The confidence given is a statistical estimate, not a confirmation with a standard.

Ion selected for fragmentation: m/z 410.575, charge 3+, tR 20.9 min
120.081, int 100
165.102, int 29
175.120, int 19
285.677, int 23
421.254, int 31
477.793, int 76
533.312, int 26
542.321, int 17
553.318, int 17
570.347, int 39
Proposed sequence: FQLTGIPAARR
Probability: 90%
PTMs: none
Calculated monoisotopic mass: 1228.7040 Da
Cleavages seen: 4 of 10
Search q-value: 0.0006
Precursor neutral mass: 1228.703 Da
Residues whose order the peaks leave open: F1-Q2, T4-I6, P7-R10
What each peak is:
120.081 → immonium F
175.120 → y_1
285.677 → y_5(2+)
421.254 → y_8(2+)
477.793 → y_9(2+)
533.312 → y_10-17(2+)
553.318 → y_5-17
570.347 → y_5

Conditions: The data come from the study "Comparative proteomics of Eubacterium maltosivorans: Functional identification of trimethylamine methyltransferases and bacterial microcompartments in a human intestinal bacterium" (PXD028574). The sample comes from Eubacterium maltosivorans. Experimental condition: material: cells; medium: basal medium with 2.5 g/L peptone and 2.5 g/L yeast extract; time: late exponential phase. Proteins were cut into peptides with trypsin. Instrument = Orbitrap Exploris 480; fragmentation = HCD.